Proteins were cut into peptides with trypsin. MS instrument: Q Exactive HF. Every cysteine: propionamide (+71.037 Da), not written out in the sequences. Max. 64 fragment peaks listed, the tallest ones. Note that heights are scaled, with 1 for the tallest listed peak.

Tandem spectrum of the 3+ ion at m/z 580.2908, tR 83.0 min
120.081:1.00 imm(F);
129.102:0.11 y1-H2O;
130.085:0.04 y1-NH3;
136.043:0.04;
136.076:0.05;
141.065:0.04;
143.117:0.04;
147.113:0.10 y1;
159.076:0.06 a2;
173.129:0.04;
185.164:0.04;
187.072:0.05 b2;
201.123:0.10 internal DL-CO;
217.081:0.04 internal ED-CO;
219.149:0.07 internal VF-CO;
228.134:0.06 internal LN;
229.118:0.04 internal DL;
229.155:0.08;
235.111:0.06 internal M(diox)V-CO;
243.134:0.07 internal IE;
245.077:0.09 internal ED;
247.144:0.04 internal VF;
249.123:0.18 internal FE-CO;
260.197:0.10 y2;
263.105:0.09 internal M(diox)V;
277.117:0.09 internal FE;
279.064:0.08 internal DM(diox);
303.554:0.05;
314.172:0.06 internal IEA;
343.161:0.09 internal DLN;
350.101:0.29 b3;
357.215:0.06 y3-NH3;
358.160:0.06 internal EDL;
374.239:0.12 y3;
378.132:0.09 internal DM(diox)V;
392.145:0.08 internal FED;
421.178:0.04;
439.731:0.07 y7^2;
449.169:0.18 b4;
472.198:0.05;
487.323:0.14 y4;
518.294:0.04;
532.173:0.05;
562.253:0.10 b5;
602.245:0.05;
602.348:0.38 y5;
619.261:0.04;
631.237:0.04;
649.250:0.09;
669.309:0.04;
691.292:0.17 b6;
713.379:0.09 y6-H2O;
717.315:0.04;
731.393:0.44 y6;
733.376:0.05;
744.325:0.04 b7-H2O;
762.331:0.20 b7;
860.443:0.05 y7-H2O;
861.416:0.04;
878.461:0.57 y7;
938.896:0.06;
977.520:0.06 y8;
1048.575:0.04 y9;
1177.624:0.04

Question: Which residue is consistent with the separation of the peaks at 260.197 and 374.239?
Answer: The match is asparagine (N): gap 114.042, residue mass 114.043.

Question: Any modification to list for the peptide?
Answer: Yes, this peptide carries dioxidation on M3.

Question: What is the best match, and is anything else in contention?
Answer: ADM(diox)VIEAVFEDLNLK
Probability correct: 90%
Lower-ranked matches: none